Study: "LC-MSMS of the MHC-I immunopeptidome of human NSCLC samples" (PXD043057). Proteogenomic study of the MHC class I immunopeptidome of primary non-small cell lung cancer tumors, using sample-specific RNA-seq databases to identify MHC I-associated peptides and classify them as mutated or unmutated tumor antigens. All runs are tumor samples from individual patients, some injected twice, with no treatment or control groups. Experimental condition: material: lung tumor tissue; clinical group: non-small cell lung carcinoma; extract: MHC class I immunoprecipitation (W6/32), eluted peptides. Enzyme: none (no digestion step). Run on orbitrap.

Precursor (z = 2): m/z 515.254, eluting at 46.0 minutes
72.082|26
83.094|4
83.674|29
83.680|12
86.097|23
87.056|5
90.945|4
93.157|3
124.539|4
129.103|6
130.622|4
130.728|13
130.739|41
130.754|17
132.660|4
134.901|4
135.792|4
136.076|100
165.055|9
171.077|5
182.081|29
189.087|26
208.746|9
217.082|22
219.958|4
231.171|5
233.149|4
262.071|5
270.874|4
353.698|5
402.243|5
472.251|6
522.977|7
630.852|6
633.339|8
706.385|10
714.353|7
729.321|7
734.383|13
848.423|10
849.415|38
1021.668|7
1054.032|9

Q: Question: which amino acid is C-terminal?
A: Tyrosine, symbol Y.

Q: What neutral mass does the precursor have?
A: The neutral mass is 1028.493 Da, from (m/z − 1.00728) × 2.

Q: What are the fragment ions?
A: y1 at 182.081, y5 at 714.353, b2 at 217.082, b4 at 472.251, b6 at 734.383, b7 at 848.423, a2 at 189.087, a6 at 706.385, immonium V at 72.082, immonium N at 87.056, immonium Y at 136.076

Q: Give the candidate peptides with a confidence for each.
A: SEVRVYNY [0.99]